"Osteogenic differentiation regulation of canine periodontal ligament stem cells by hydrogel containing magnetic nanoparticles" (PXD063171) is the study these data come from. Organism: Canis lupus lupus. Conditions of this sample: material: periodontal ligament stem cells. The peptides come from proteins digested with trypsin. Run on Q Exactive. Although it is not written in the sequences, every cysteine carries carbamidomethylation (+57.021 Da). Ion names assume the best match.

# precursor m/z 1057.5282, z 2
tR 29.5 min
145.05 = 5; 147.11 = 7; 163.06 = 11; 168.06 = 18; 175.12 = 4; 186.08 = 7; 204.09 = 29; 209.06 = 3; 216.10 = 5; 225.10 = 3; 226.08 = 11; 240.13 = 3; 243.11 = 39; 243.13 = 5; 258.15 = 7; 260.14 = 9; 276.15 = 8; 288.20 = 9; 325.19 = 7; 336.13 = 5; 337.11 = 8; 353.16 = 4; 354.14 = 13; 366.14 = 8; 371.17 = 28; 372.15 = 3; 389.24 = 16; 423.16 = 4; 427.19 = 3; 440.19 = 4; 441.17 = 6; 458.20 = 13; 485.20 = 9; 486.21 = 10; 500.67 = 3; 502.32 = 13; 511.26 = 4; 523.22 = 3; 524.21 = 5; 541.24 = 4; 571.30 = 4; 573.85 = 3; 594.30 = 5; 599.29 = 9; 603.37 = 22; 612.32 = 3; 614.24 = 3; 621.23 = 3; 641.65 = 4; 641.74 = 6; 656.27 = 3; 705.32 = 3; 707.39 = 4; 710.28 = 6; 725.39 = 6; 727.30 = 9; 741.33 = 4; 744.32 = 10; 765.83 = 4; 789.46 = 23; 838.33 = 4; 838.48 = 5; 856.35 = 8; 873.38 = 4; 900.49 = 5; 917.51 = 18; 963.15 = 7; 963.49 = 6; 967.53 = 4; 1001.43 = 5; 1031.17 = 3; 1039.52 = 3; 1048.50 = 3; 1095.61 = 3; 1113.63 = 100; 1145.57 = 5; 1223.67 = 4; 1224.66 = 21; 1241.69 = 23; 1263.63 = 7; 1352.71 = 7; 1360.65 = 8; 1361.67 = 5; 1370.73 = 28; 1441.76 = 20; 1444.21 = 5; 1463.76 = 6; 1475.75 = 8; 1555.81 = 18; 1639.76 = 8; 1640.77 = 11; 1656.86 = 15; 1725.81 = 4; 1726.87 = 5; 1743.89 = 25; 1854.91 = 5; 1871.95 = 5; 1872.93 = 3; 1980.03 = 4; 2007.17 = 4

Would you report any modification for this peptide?
The answer is no.

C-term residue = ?
Lysine (K)

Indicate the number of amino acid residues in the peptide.
Its length is 18 residues.

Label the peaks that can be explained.
147.11 = y(1) +K, 276.15 = y(2) +E, 389.24 = y(3) +L, 502.32 = y(4) +L, 603.37 = y(5) +T, 789.46 = y(6) +W, 917.51 = y(7) +Q, 1113.63 = y(9) +PV, 1241.69 = y(10) +Q, 1370.73 = y(11) +E, 1441.76 = y(12) +A, 1555.81 = y(13) +N, 1656.86 = y(14) +T, 1743.89 = y(15) +S, 1871.95 = y(16) +Q, 243.11 = b(2) +NQ, 371.17 = b(3) +Q, 458.20 = b(4) +S, 744.32 = b(7) +TNA, 1001.43 = b(9) +EQ, 1725.81 = b(15), 258.15 = y(2)-18, 900.49 = y(7)-17, 1095.61 = y(9)-18, 1223.67 = y(10)-18, 1224.66 = y(10)-17, 1352.71 = y(11)-18, 1726.87 = y(15)-17, 1854.91 = y(16)-17, 225.10 = b(2)-18, 226.08 = b(2)-17, 353.16 = b(3)-18, 354.14 = b(3)-17, 440.19 = b(4)-18, 441.17 = b(4)-17, 541.24 = b(5)-18, 727.30 = b(7)-17, 216.10 = int QS, 243.13 = int LE, 325.19 = int QPV, 511.26 = int PVQW, 725.39 = int PVQWTL

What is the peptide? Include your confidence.
NQQSTNAEQPVQWTLLEK - 99%

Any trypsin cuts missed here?
There are none.

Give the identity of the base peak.
The peak at m/z 1113.63 belongs to y(9), i.e. the last 9 residues (PVQWTLLEK), charge 1+.

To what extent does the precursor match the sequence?
Error -1.0 ppm vs. calculated m/z 1057.5293.